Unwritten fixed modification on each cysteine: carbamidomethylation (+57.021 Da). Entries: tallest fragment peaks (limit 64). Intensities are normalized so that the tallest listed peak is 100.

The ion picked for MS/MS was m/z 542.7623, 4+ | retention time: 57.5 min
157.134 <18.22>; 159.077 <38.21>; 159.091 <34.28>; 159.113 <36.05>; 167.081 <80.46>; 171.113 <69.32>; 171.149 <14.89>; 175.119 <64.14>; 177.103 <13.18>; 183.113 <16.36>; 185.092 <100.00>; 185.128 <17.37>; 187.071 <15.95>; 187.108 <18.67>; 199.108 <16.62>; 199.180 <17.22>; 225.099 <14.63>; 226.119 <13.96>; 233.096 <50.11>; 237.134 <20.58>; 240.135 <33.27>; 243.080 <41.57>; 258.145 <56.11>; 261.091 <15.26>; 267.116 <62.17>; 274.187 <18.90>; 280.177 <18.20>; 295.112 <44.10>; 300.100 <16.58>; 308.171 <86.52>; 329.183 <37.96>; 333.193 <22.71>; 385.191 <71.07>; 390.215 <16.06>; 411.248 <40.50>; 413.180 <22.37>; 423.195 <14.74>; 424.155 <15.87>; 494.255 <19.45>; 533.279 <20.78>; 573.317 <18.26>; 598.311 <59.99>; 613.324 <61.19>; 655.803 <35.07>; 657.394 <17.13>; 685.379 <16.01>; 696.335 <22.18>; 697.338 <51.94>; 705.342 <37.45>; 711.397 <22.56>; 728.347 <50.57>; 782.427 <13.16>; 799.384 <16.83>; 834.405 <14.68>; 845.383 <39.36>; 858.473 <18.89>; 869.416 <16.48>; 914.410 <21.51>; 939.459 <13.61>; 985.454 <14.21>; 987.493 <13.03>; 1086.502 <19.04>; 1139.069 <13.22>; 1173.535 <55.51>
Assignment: EMGIASVAVHSTADADAMHVR
Assignment confidence: 0.99
Next best: nothing close
Modifications: none; Formula: C89H146N28O31S2; Theoretical neutral mass: 2167.0150 Da; Precursor error: +2.3 ppm; Matched intensity: 42%; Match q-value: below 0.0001; Protein match: Biotin carboxylase (Pden_1271, A1B1I2); Residues: 23-43; Protein's organism: Paracoccus denitrificans; Order not fixed by the main ion series: E1-M2, G3-I4, A5-A8, A17-M18
Peak annotations:
157.134 <18.22> = ?; 159.077 <38.21> = ?; 159.091 <34.28> = ?; 159.113 <36.05> = ?; 167.081 <80.46> = ?; 171.113 <69.32> = ?; 171.149 <14.89> = ?; 175.119 <64.14> = y(1); 177.103 <13.18> = ?; 183.113 <16.36> = ?; 185.092 <100.00> = ?; 185.128 <17.37> = ?; 187.071 <15.95> = ?; 187.108 <18.67> = ?; 199.108 <16.62> = ?; 199.180 <17.22> = ?; 225.099 <14.63> = ?; 226.119 <13.96> = ?; 233.096 <50.11> = a(2); 237.134 <20.58> = ?; 240.135 <33.27> = int. ASV-H2O; 243.080 <41.57> = b(2)-H2O; 258.145 <56.11> = int. ASV; 261.091 <15.26> = b(2); 267.116 <62.17> = ?; 274.187 <18.90> = y(2); 280.177 <18.20> = ?; 295.112 <44.10> = ?; 300.100 <16.58> = b(3)-H2O; 308.171 <86.52> = int. AVH; 329.183 <37.96> = int. GIAS; 333.193 <22.71> = ?; 385.191 <71.07> = ?; 390.215 <16.06> = ?; 411.248 <40.50> = y(3); 413.180 <22.37> = b(4)-H2O; 423.195 <14.74> = ?; 424.155 <15.87> = ?; 494.255 <19.45> = ?; 533.279 <20.78> = ?; 573.317 <18.26> = ?; 598.311 <59.99> = ?; 613.324 <61.19> = y(5); 655.803 <35.07> = y(12)(2+); 657.394 <17.13> = ?; 685.379 <16.01> = ?; 696.335 <22.18> = y(13)-H2O(2+); 697.338 <51.94> = ?; 705.342 <37.45> = y(13)(2+); 711.397 <22.56> = ?; 728.347 <50.57> = y(6); 782.427 <13.16> = ?; 799.384 <16.83> = y(7); 834.405 <14.68> = ?; 845.383 <39.36> = ?; 858.473 <18.89> = ?; 869.416 <16.48> = y(17)(2+); 914.410 <21.51> = y(8); 939.459 <13.61> = ?; 985.454 <14.21> = y(9); 987.493 <13.03> = ?; 1086.502 <19.04> = y(10); 1139.069 <13.22> = ?; 1173.535 <55.51> = y(11)

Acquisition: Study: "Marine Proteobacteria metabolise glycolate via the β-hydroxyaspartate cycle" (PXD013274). Source species: Paracoccus denitrificans PD1222. Recorded for this sample: strain: PD1222; material: cells; time: mid-exponential phase; extract: SDS lysate, tryptic peptides (SP3). The digest was prepared with trypsin. These spectra were measured on Q Exactive.